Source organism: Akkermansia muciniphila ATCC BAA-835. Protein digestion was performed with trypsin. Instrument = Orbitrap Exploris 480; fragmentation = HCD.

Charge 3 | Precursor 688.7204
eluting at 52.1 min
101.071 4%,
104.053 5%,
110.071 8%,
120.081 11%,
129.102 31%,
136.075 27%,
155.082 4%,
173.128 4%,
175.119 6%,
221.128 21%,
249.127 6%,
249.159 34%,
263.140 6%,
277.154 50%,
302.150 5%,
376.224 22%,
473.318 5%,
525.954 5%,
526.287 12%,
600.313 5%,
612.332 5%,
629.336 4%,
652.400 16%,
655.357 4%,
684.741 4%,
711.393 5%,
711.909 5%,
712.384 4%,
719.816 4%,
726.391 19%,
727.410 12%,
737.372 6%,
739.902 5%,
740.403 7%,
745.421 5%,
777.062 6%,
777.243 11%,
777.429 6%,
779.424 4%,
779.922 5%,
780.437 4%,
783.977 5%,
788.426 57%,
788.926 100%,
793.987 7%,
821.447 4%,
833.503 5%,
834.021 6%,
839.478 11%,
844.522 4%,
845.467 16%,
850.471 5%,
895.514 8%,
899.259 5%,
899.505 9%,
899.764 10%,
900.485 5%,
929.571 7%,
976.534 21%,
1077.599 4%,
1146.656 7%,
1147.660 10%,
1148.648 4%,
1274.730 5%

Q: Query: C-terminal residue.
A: Arginine (R).

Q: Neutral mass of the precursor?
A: M = (m/z − 1.00728) × 3 = 2063.139 Da.

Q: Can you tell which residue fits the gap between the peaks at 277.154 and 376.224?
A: Gap 99.070: valine (V), residue mass 99.068.

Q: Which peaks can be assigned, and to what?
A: 175.119 y1; 726.391 y6; 839.478 y7; 976.534 y8; 1146.656 y10; 711.393 y12^2; 739.902 y13^2; 788.426 y14^2; 277.154 b2; 376.224 b3; 629.336 y11-NH3^2; 779.424 y14-H2O^2; 779.922 y14-NH3^2; 900.485 b8-H2O; 249.159 a2; 155.082 internal-PG; 263.140 internal-YV; 302.150 internal-PGF; 600.313 internal-PGFQGL; 101.071 immonium Q; 110.071 immonium H; 120.081 immonium F; 136.075 immonium Y; 740.403 y13^2 iso1; 788.926 y14^2 iso1; 1147.660 y10 iso1

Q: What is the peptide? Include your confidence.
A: IYVLPGFQGLHIGSFLFR [almost certain]

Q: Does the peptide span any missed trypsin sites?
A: There are none.

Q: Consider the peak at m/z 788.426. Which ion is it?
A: Assignment for m/z 788.426: y14^2, i.e. the last 14 residues (PGFQGLHIGSFLFR), charge 2+.

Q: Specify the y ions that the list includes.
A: y1, y6, y7, y8, y10, y12, y13 and y14.

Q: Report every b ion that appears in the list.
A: b2 and b3.